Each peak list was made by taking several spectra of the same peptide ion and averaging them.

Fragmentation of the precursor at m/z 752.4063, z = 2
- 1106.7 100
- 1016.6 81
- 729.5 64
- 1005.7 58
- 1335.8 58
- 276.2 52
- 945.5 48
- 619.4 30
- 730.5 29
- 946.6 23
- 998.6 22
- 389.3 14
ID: APGTATEFGLAIVEK [confident, 99%]
Modifications: none | Monoisotopic mass: 1502.7981 Da | Cleavages seen: 7 of 14
Explained peaks:
- 1106.7 100 [y10]
- 1016.6 81 [b11]
- 729.5 64 [y7]
- 1005.7 58 [y9]
- 1335.8 58 [y13]
- 276.2 52 [y2]
- 945.5 48 [b10]
- 619.4 30 [unknown]
- 730.5 29 [y7+i]
- 946.6 23 [b10+i]
- 998.6 22 [b11-H2O]
- 389.3 14 [unknown]

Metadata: This sample is of Zea mays origin. Peptides were fragmented with HCD. Fragment m/z values are accurate only to about 0.5.